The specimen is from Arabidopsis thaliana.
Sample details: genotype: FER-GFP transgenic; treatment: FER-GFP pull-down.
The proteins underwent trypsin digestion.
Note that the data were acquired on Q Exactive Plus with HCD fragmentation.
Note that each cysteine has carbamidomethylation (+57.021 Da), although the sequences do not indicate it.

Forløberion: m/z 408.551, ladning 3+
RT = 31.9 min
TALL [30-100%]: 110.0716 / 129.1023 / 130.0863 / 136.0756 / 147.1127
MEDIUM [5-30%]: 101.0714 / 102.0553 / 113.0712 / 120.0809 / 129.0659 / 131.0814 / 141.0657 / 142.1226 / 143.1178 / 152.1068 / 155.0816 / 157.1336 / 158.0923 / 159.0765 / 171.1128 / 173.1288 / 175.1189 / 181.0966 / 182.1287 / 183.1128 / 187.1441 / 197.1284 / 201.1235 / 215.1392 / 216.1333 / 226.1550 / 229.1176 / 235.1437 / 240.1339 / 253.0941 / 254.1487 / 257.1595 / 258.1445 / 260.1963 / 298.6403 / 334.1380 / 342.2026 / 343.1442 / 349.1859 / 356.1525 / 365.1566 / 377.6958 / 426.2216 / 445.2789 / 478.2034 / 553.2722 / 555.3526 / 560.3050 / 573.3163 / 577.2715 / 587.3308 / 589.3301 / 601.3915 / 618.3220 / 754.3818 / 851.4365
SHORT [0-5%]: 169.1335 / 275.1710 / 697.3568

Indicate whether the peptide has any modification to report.
No modification to report.

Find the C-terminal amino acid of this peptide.
It is lysine (K).

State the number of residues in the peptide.
Residue count: 12.

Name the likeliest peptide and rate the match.
GTLTPGHDAVQK
Chance of being right: 99%

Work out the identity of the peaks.
101.07: immonium Q
110.07: immonium H
129.10: y1-H2O
130.09: y1-NH3
131.08: a2
141.07: b2-H2O
147.11: y1
159.08: b2
254.15: b3-H2O
257.16: y2-H2O
258.14: y2-NH3
275.17: y2
349.19: y6++
377.70: y7++
426.22: y8++
445.28: y4
478.20: internal PGHDA
560.31: y5
577.27: internal PGHDAV
697.36: y6
754.38: y7
851.44: y8

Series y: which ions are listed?
y1, y2, y4, y5, y6, y7 and y8.